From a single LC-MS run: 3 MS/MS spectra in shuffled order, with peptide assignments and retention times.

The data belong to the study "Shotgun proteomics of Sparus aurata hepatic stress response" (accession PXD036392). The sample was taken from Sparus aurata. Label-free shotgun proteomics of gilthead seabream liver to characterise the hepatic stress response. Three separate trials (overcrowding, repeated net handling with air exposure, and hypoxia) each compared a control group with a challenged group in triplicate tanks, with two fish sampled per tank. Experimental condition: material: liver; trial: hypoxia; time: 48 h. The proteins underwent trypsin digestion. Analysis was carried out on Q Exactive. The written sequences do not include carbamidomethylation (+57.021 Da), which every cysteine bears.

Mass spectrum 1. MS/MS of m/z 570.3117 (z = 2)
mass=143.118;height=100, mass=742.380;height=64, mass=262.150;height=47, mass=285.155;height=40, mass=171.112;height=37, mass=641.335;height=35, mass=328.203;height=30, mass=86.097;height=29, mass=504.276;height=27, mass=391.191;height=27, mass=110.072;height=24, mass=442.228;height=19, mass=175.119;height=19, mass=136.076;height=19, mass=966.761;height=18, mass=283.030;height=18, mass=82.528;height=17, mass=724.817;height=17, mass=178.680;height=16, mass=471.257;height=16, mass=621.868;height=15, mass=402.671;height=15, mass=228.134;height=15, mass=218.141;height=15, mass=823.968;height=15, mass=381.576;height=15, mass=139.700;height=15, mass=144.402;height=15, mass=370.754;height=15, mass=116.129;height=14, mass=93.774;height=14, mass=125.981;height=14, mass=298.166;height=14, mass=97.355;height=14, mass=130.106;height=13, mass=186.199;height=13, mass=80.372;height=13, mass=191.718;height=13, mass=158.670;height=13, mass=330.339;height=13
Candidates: {"GINLTHIESR": "almost certain, 99%"}
Assigned peaks:
175.119: y_1
262.150: y_2
391.191: y_3
504.276: y_4
641.335: y_5
742.380: y_6
171.112: b_2
285.155: b_3
143.118: a_2
228.134: int(IN)
86.097: immonium L/I
110.072: immonium H
RT (min): 39.4

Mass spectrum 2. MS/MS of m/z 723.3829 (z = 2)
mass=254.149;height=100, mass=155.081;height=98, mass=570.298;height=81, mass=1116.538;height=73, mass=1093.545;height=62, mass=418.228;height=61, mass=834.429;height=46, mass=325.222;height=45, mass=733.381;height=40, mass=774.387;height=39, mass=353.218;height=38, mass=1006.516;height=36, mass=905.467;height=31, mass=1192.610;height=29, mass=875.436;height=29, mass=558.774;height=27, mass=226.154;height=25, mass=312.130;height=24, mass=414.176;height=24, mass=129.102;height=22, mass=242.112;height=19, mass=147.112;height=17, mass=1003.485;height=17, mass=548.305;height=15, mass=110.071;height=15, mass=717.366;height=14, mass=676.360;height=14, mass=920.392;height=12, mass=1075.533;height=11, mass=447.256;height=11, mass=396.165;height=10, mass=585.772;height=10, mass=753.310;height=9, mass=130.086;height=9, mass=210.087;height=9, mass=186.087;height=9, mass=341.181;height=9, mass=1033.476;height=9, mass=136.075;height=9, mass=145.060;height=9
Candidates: {"PGVVSTATGGATGSGVK": "almost certain, 99%"}
Assigned peaks:
147.112: y_1
447.256: y_5
548.305: y_6
676.360: y_8
733.381: y_9
834.429: y_10
905.467: y_11
1006.516: y_12
1093.545: y_13
1192.610: y_14
155.081: b_2
254.149: b_3
353.218: b_4
129.102: y_1-H2O
130.086: y_1-NH3
1075.533: y_13-H2O
226.154: a_3
325.222: a_4
145.060: int(GS)
186.087: int(GGA)
RT (min): 31.2

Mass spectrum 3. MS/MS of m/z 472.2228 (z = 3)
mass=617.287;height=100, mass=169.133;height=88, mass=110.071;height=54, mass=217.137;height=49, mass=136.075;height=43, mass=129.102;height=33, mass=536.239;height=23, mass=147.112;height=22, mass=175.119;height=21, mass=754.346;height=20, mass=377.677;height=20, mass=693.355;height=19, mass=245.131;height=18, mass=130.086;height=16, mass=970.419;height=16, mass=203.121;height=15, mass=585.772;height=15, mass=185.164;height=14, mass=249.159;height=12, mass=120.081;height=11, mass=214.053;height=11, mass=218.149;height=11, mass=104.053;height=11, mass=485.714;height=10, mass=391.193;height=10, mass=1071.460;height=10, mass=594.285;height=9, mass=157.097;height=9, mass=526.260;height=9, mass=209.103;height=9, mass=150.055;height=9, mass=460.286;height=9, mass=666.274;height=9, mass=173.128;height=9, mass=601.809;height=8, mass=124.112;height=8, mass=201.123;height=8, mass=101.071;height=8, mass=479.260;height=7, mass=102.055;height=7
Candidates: {"LMVTSEHPESER": "highly likely, 90%"}
Assigned peaks:
175.119: y_1
391.193: y_3
617.287: y_5
754.346: y_6
377.677: y_6++
970.419: y_8
485.714: y_8++
1071.460: y_9
536.239: y_9++
585.772: y_10++
245.131: b_2
217.137: a_2
173.128: int(VT-CO)
201.123: int(VT)
102.055: immonium E
104.053: immonium M
110.071: immonium H
RT (min): 23.5